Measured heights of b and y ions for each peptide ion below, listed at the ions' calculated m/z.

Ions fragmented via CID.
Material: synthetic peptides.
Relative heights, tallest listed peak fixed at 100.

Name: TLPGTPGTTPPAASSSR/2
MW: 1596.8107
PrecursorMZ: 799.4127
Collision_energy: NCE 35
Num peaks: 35
262.1510 1 y2
312.1918 1 b3
349.1830 1 y3
369.2133 1 b4
386.7010 1 y8^2
436.2150 1 y4
437.2249 1 y9^2
470.2609 3 b5
507.2521 1 y5
516.2595 1 y11^2
564.7858 5 y12^2
567.3137 1 b6
578.2892 1 y6
615.3097 1 y13^2
624.3351 1 b7
675.3420 1 y7
692.3468 100 y15^2
725.3828 1 b8
748.8888 1 y16^2
772.3948 7 y8
826.4305 1 b9
873.4424 2 y9
923.4833 1 b10
974.4902 1 y10
1020.5360 1 b11
1031.5116 1 y11
1091.5731 1 b12
1128.5643 17 y12
1162.6102 1 b13
1229.6121 1 y13
1249.6423 1 b14
1286.6335 1 y14
1336.6743 1 b15
1383.6863 1 y15
1423.7063 1 b16

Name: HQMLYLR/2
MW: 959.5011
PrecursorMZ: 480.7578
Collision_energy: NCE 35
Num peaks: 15
175.1190 3 y1
266.1248 25 b2
282.6788 1 y4^2
288.2030 5 y2
337.1600 1 b5^2
348.1991 1 y5^2
397.1653 4 b3
412.2284 4 y6^2
451.2664 12 y3
510.2493 4 b4
564.3504 16 y4
673.3126 3 b5
695.3909 100 y5
786.3967 7 b6
823.4495 68 y6

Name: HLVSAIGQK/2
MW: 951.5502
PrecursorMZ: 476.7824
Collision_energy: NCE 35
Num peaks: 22
147.1128 7 y1
219.1290 2 b4^2
223.1421 31 y4^2
251.1503 61 b2
275.1714 6 y2
302.1767 2 y6^2
311.1896 3 b6^2
332.1928 18 y3
339.7003 4 b7^2
350.2187 14 b3
403.7296 5 b8^2
408.2529 4 y8^2
437.2507 11 b4
445.2769 27 y4
508.2878 6 b5
516.3140 6 y5
603.3461 28 y6
621.3719 14 b6
678.3933 8 b7
702.4145 100 y7
806.4519 15 b8
815.4985 23 y8